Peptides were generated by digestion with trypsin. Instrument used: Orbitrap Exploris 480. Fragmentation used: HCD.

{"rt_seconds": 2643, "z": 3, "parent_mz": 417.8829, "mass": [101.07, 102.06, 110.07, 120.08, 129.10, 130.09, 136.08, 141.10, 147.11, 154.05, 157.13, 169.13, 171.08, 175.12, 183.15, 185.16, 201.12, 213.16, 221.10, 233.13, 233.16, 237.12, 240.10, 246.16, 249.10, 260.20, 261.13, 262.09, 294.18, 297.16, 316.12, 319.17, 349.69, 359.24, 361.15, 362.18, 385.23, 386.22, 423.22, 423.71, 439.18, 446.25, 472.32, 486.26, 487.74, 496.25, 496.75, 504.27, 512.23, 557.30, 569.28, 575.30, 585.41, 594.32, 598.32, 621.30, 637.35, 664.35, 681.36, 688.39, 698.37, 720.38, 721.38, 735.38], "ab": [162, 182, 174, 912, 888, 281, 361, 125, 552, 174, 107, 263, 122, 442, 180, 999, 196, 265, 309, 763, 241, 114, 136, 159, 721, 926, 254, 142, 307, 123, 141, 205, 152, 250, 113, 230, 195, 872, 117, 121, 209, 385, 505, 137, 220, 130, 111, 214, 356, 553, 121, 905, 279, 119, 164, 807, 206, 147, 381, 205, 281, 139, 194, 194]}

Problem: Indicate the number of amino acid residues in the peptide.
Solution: A total of 11 residues.

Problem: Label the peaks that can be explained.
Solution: 120.08 is F immonium; 129.10 is y1-H2O+; 130.09 is y1-NH3+; 147.11 is y1+; 262.09 is b2+; 294.18 is y2+; 297.16 is b3-CH4SO+; 361.15 is b3+; 446.25 is y8++; 594.32 is y5+; 681.36 is y6+

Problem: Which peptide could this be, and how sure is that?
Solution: M(+15.99)NVPISGKDFK - 90%

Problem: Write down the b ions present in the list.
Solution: b2 and b3.

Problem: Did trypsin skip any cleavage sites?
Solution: The sequence shows 1: after K8.